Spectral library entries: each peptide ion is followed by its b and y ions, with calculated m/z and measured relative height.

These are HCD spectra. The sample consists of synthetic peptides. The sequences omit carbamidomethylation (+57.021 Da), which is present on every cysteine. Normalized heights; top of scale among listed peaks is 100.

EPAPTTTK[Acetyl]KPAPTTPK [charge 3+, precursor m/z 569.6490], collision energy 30
147.113	2	y1+
227.103	1	b2+
244.166	18	y2+
272.160	6	y5++
345.213	2	y3+
356.205	10	y7++
420.253	6	y8++
505.306	6	y9++
543.314	20	y5+
555.830	18	y10++
606.353	41	y11++
614.351	4	y6+
656.877	46	y12++
705.404	100	y13++
711.404	50	y7+
740.922	48	y14++
789.448	1	y15++
839.499	7	y8+
1009.604	2	y9+
1110.652	1	y10+
1211.699	1	y11+

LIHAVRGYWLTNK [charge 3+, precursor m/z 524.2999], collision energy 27
147.113	7	y1+
227.175	8	b2+
261.156	5	y2+
362.203	5	y3+
364.234	11	b3+
475.287	2	y4+
519.280	1	y8++
548.806	5	b9++
568.814	7	y9++
604.333	36	y10++
605.348	11	b10++
655.872	5	b11++
661.367	1	y5+
672.862	100	y11++
729.404	10	y12++

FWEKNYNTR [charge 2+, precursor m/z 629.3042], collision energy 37
175.119	16	y1+
276.167	7	y2+
334.155	25	b2+
390.210	12	y3+
398.209	9	y6++
462.730	3	y7++
463.198	2	b3+
553.273	24	y4+
555.770	9	y8++
667.316	68	y5+
705.336	2	b5+
795.411	69	y6+
924.453	100	y7+
1110.533	12	y8+

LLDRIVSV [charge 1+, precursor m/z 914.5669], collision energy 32
227.175	17	b2+
342.202	8	b3+
498.303	50	b4+
573.372	100	y5+
611.388	15	b5+
688.399	8	y6+
710.456	14	b6+
797.488	18	b7+
801.483	7	y7+

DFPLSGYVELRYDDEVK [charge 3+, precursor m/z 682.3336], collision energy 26
147.113	5	y1+
246.181	8	y2+
263.103	12	b2+
360.155	5	b3+
375.224	3	y3+
490.251	3	y4+
519.267	7	y8++
714.854	3	y11++
743.365	17	y12++
786.881	80	y13++
843.423	31	y14++
891.949	100	y15++